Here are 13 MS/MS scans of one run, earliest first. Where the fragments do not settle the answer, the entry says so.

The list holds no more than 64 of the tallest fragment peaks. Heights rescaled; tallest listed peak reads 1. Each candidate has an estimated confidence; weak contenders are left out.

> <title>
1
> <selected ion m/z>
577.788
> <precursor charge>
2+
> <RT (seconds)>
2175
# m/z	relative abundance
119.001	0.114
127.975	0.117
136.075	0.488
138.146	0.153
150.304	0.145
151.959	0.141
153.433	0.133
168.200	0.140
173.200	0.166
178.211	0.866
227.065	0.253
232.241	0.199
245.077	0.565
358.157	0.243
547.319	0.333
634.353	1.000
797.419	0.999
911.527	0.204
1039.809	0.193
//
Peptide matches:
#1 EDIYSSAK(gg)K [moderate, 65%]
#2 EDIYSSAKK(gg) [very weak, 30%]
Protein match: Estradiol 17-beta-dehydrogenase 11 (HSD17B11, Q8NBQ5)
Explained peaks, assuming the first:
136.075 imm. Y
227.065 b2-H2O
245.077 b2
358.157 b3
547.319 y4
634.353 y5
797.419 y6

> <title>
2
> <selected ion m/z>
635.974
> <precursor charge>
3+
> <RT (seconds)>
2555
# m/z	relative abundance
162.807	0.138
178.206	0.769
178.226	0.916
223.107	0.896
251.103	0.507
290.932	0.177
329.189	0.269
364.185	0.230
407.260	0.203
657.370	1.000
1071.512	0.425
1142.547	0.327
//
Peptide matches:
#1 SYLSGGAGAAGGGGADPGNK(gg)K [strong, 85%]
Modifications: a diglycine remnant of ubiquitin on K20 | Molecular formula: C78H124N26O30 | Theoretical neutral mass: 1904.8977 Da | Matched intensity: 62% | Cleavages seen: 5 of 20 | Protein match: Transcriptional repressor protein YY1 (YY1, P25490)
Explained peaks:
223.107 a2
251.103 b2
329.189 y5 2+
364.185 b3
657.370 y5
1071.512 y11
1142.547 y12

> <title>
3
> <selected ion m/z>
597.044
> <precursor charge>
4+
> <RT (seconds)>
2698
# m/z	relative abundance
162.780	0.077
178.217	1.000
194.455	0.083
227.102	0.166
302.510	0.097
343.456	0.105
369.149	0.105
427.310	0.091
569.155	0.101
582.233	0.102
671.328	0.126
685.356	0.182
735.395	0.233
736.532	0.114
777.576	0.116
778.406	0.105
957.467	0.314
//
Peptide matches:
#1 (ac)-MAARDELGLGGDSLEAM(ox)PVPAAR [weak, 45%]
#2 (ac)-M(ox)AARDELGLGGDSLEAMPVPAAR [very weak, 15%]
Explained peaks, assuming the first:
957.467 y9

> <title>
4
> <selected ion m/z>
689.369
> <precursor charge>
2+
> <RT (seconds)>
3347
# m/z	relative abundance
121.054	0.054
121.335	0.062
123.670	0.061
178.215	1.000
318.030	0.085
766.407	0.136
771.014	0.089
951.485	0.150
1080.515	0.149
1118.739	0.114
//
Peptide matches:
#1 ALIEGQFMAK(gg)R [strong, 90%]
Modifications: a diglycine remnant of ubiquitin on K10 | Molecular formula: C60H100N18O17S | Theoretical neutral mass: 1376.7235 Da | Matched intensity: 23% | Cleavages seen: 3 of 10 | Protein match: Xylulose kinase (XYLB, O75191)
Explained peaks:
766.407 y5
951.485 y7
1080.515 y8

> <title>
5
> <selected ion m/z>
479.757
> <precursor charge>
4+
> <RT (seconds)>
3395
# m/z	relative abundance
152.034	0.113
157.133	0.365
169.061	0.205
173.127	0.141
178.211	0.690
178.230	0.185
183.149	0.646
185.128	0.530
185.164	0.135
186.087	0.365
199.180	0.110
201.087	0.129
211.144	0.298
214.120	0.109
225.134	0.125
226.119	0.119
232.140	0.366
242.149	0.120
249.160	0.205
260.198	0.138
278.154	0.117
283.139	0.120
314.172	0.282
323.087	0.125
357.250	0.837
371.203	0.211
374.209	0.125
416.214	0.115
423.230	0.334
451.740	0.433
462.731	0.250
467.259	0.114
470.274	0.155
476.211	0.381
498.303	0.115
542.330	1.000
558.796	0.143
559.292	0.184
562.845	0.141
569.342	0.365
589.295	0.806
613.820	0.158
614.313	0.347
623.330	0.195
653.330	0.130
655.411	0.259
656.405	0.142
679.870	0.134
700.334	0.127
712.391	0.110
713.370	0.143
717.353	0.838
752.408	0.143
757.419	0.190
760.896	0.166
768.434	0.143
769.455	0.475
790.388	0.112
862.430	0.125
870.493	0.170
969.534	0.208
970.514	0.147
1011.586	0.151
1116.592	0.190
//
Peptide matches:
#1 GQPIYIQFSNHK(gg)ELK [strong, 90%]
Modifications: a diglycine remnant of ubiquitin on K12 | Molecular formula: C87H134N24O25 | Theoretical neutral mass: 1914.9952 Da | Matched intensity: 13% | Cleavages seen: 7 of 14 | Protein match: Polypyrimidine tract-binding protein 1 (PTBP1, P26599)
Explained peaks:
169.061 b2-NH3
186.087 b2
260.198 y2
283.139 b3
558.796 y8 2+
559.292 b5
613.820 y9-H2O 2+
614.313 y9-NH3 2+
760.896 y11 2+
768.434 y5
1116.592 y8

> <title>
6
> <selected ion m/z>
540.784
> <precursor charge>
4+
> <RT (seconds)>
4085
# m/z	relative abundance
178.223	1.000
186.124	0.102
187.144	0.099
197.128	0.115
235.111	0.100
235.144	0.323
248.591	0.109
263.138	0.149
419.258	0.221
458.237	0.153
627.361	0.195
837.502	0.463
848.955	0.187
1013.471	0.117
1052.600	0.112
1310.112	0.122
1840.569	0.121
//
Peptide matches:
#1 VYAMC(cam)QIK(gg)SQPLVHLMK [strong, 90%]
Modifications: carbamidomethylation on C5 and a diglycine remnant of ubiquitin on K8 | Molecular formula: C95H158N26O25S3 | Theoretical neutral mass: 2159.1054 Da | Matched intensity: 44% | Cleavages seen: 4 of 16 | Protein match: Protein transport protein Sec24B (SEC24B, O95487)
Explained peaks:
235.144 a2
263.138 b2
419.258 y7 2+
458.237 int. K(gg)SQ
627.361 y5
837.502 y7
1052.600 y9

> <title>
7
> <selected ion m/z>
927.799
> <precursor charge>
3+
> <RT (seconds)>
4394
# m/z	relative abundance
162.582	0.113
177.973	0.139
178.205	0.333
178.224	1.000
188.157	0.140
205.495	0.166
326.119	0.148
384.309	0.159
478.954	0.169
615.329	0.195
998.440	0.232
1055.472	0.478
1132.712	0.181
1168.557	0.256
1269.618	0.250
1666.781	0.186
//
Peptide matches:
#1 KNC(cam)LVK(gg)NLEAVETLGSTSTIC(cam)SDK [weak, 55%]
Explained peaks:
615.329 b5
998.440 y9
1055.472 y10
1168.557 y11
1269.618 y12

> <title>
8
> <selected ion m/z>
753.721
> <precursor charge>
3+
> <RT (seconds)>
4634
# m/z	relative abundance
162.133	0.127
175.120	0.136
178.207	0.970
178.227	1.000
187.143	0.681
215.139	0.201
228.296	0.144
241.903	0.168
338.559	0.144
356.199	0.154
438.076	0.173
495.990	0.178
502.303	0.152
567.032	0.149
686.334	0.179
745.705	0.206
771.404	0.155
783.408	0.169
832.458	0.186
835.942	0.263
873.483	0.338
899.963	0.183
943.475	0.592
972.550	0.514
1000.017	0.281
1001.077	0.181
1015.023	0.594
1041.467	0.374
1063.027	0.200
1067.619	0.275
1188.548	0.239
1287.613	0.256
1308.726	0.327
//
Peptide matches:
#1 KVEEAEPEEFVVEK(gg)VLDR [strong, 90%]
Modifications: a diglycine remnant of ubiquitin on K14 | Molecular formula: C99H159N25O35 | Theoretical neutral mass: 2258.1430 Da | Matched intensity: 28% | Cleavages seen: 7 of 17 | Protein match: Chromobox protein homolog 3 (CBX3, Q13185)
Explained peaks:
175.120 y1
502.303 y4
686.334 b6
873.483 y6
943.475 y15-NH3 2+
972.550 y7
1041.467 b9
1188.548 b10
1287.613 b11

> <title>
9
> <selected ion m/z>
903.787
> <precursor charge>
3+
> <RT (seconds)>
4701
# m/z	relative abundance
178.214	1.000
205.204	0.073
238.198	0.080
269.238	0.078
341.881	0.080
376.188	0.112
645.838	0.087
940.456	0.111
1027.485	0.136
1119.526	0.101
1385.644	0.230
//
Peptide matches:
#1 FVELVHQQK(gg)TPNFSTLLC(cam)YDR [weak, 60%]
Explained peaks:
376.188 b3
940.456 y7
1027.485 y8
1385.644 y11

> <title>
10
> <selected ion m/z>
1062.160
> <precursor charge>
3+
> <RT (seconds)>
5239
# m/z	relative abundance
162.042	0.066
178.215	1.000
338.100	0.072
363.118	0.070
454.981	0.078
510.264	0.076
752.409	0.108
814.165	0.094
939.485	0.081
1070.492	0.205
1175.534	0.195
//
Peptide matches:
#1 LDEYLNSPLPDEIDENSMEDIK(gg)FSTR [weak, 60%]
Explained peaks:
510.264 y4
752.409 y5
1070.492 y17 2+
1175.534 y19 2+

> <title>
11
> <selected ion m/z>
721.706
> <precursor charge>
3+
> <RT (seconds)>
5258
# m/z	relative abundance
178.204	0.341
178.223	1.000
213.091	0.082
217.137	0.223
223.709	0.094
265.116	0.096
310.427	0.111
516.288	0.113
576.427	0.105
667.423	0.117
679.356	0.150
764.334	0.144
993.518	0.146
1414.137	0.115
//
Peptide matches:
#1 TIK(gg)DLQEEVSNLYNNIR [weak, 60%]
Explained peaks:
516.288 y4
679.356 y5
993.518 y8

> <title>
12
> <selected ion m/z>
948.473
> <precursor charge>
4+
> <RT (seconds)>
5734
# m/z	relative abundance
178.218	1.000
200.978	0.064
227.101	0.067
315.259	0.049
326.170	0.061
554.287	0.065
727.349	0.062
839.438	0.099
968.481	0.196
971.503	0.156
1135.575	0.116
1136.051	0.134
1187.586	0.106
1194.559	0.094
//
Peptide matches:
#1 EAHQLFLEPEVLDPESVELK(gg)WSEPNEEELIK [weak, 60%]
Explained peaks:
326.170 int. PEV
839.438 b7
968.481 b8
971.503 y8
1135.575 y18 2+
1187.586 y10
1194.559 b10

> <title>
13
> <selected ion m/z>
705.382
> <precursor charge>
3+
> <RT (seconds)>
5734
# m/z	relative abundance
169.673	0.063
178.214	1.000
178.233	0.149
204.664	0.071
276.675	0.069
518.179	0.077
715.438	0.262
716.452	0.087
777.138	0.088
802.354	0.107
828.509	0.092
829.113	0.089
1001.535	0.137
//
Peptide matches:
#1 IDYC(cam)HLIEK(gg)LGGLVIEK [weak, 60%]
Explained peaks:
715.438 y7
802.354 b6
828.509 y8

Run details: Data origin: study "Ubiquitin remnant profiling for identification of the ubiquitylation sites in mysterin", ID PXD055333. Sample: Homo sapiens. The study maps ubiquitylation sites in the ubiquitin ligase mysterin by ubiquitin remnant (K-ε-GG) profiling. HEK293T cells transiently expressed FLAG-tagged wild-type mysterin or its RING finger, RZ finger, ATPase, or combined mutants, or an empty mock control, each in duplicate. Conditions of this sample: strain: HEK293T; material: cells; genotype: mysterin RING finger and ATPase mutant (H4014N/K2426A/K2775A) overexpression; extract: K-ε-GG ubiquitin remnant peptide enrichment. The digesting enzyme was trypsin. Fragmentation: HCD; instrument: Orbitrap Fusion Lumos.